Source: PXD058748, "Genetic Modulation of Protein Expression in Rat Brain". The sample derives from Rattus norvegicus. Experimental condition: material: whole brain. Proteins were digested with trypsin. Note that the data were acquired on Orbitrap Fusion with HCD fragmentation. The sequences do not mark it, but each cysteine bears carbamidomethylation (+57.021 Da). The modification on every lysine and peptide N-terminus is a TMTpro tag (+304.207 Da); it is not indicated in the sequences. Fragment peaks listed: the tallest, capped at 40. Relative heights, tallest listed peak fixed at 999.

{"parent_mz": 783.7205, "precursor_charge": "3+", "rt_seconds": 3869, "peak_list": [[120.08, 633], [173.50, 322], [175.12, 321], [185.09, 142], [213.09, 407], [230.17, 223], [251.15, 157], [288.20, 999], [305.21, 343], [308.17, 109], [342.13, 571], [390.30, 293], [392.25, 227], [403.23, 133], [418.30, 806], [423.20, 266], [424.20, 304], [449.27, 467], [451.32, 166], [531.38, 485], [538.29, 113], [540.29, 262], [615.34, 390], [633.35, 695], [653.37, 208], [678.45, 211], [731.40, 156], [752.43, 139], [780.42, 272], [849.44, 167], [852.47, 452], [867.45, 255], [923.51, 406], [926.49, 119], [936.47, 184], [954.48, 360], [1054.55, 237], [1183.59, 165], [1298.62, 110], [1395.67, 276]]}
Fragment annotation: 175.12: y1; 288.20: y2; 403.23: y3; 540.29: y4; 653.37: y5; 852.47: y7; 923.51: y8; 1054.55: y9; 1183.59: y10; 1298.62: y11; 1395.67: y12; 392.25: b1; 449.27: b2; 633.35: b4; 780.42: b5; 867.45: b6; 954.48: b7; 615.34: b4-18; 849.44: b6-18; 936.47: b7-18; 752.43: a5; 926.49: a7; 185.09: int. PS; 213.09: int. PD; 251.15: int. LH; 342.13: int. PDE; 120.08: imm F; 305.21: tag ion
Possible sequences:
1) SGPSFSSPDEMAAQLHDLR (99%)
Theoretical neutral mass: 2348.1391 Da | Precursor error: +0.2 ppm | Neutral mass: 2348.140 Da